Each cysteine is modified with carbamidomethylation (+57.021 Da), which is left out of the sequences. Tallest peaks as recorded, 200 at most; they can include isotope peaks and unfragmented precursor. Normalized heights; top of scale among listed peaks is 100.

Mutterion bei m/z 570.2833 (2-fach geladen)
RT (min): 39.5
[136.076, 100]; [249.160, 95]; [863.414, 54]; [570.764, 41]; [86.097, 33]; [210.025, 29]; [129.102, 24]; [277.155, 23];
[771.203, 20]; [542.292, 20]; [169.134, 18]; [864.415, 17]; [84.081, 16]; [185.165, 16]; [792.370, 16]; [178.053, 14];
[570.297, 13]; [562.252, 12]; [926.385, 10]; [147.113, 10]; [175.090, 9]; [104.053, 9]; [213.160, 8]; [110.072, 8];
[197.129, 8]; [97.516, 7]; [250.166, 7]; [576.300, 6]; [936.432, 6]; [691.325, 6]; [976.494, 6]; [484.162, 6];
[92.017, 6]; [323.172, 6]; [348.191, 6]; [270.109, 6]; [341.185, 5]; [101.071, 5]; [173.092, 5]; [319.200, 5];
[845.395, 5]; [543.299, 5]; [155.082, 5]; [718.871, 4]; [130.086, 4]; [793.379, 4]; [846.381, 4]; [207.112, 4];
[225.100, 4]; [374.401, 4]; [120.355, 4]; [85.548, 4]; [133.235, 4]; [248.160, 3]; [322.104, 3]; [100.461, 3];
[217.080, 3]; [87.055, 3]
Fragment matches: 147.11 = y(1) +K, 248.16 = y(2) +T, 319.20 = y(3) +A, 576.30 = y(5) +QE, 691.33 = y(6) +D, 792.37 = y(7) +T, 863.41 = y(8) +A, 976.49 = y(9) +L, 277.16 = b(2) +YL, 348.19 = b(3) +A, 129.10 = y(1)-H2O, 130.09 = y(1)-NH3, 845.40 = y(8)-H2O, 846.38 = y(8)-NH3, 249.16 = a(2), 155.08 = internal-AT-H2O, 173.09 = internal-AT, 217.08 = internal-TD, 84.08 = immonium K-NH3, 86.10 = immonium L/I, 101.07 = immonium Q, 136.08 = immonium Y, 250.17 = a(2) M+1, 793.38 = y(7) M+1, 864.42 = y(8) M+1
Suggested sequence: YLATDQEATK - almost certain
Formula: C49H78N12O19
Intensity explained: 59%
Bonds covered: 8 of 9
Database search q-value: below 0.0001
Neutral mass: 1138.552 Da
Stretches of unproven order: Q6-E7

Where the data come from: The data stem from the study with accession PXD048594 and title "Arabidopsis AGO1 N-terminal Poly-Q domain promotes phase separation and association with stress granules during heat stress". The biological source of the sample is Arabidopsis thaliana. Sample conditions: material: seedlings, GFP immunoprecipitate. Digested with trypsin. Mass spectrometer: Q Exactive Plus.